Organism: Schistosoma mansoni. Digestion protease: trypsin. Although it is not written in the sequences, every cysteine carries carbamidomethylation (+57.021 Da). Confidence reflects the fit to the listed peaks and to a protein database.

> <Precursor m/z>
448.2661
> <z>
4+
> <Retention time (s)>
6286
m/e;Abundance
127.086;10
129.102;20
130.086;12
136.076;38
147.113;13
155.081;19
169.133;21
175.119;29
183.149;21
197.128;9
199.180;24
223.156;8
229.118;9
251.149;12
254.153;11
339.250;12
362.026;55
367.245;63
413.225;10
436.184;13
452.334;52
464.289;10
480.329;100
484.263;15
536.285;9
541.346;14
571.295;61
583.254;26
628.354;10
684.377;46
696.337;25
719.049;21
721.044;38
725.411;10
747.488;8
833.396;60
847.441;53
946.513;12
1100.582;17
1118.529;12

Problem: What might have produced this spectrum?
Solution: RPLIPIGPVYLSATHR [confident, 99%]

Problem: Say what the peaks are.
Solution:
int. GP-CO	127.086
Imm-Y	136.076
int. GP	155.081
int. PV-CO	169.133
y1	175.119
int. PV	197.128
a3	339.250
b3	367.245
y3	413.225
a4	452.334
int. PIGPV	464.289
b4	480.329
y4	484.263
y5	571.295
y6	684.377
b7	747.488
y7	847.441
y8	946.513
y10	1100.582

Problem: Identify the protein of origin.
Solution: Gamma-glutamyltransferase-like protein 3 (T03 family) (A0A3Q0KIW6), residues 499 to 514.